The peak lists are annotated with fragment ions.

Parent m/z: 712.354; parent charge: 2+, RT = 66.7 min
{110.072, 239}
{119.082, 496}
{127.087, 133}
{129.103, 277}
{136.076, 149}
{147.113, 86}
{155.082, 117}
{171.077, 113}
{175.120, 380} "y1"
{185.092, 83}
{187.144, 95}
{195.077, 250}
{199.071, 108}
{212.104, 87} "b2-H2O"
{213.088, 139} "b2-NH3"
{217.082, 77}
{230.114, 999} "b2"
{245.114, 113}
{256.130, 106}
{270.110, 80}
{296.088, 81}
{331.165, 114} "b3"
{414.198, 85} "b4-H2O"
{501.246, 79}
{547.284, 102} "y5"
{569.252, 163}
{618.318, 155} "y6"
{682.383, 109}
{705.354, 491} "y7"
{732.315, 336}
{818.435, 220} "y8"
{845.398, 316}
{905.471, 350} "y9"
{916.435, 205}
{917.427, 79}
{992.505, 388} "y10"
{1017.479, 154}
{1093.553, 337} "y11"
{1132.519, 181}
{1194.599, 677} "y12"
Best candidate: TQTTSSLSASLGDR, almost certain
Modifications: none; Calculated mass: 1422.6951 Da; Share of listed intensity explained: 52%; Bonds covered: 9 of 13; Measured neutral mass: 1422.693 Da; Order not shown by the fragments: T1-Q2, S10-D13

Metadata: Digest: trypsin. These are HCD spectra acquired on Q Exactive HF.